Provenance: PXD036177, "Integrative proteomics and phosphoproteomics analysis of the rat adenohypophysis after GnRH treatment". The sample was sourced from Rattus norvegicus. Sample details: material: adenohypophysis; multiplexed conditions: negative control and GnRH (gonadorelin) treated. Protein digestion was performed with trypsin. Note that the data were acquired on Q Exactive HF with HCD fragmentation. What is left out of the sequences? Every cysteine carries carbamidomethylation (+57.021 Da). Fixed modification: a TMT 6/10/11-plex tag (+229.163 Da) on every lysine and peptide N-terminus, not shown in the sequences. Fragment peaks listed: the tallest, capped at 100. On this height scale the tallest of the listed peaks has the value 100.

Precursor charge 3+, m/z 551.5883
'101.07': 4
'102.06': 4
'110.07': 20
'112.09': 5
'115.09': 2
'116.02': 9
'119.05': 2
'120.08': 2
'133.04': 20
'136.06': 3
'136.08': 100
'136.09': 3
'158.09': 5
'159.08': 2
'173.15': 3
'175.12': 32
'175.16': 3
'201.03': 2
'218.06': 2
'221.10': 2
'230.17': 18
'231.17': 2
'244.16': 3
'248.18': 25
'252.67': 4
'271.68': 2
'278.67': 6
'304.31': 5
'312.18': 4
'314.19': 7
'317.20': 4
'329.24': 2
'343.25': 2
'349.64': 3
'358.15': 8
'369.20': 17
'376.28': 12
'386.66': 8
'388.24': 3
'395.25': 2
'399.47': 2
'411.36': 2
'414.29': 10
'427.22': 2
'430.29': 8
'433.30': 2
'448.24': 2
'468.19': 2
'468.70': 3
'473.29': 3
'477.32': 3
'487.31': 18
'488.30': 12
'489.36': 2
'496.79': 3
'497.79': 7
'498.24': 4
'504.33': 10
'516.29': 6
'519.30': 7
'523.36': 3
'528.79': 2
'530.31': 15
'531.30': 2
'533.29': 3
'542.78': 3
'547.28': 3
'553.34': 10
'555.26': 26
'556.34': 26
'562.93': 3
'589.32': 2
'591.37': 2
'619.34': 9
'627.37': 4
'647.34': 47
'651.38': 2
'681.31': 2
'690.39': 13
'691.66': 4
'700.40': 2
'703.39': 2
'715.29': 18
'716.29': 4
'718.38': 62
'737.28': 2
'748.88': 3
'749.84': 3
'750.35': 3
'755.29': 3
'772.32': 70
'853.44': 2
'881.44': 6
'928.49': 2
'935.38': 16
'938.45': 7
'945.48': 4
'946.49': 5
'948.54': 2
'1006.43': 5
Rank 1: SLGCAYGCGEGHR, secure, 99%
Theoretical neutral mass: 1651.7398 Da
Share of listed intensity explained: 65%
Backbone bonds with an ion: 12 of 12
Observed mass: 1651.743 Da
Order not shown by the fragments: none
Peaks accounted for:
- 175.12: y(1)
- 312.18: y(2)
- 369.20: y(3)
- 498.24: y(4)
- 555.26: y(5)
- 715.29: y(6)
- 358.15: y(6)²⁺
- 772.32: y(7)
- 386.66: y(7)²⁺
- 935.38: y(8)
- 468.19: y(8)²⁺
- 1006.43: y(9)
- 317.20: b(1)
- 430.29: b(2)
- 487.31: b(3)
- 647.34: b(4)
- 718.38: b(5)
- 881.44: b(6)
- 938.45: b(7)
- 158.09: y(1)-NH3
- 349.64: y(6)-NH3²⁺
- 755.29: y(7)-NH3
- 619.34: a(4)
- 690.39: a(5)
- 853.44: a(6)
- 218.06: int. GC
- 102.06: imm E
- 110.07: imm H
- 112.09: imm R-NH3
- 133.04: imm C(cam)
- 136.08: imm Y
- 230.17: whole tag
- 231.17: whole tag 13C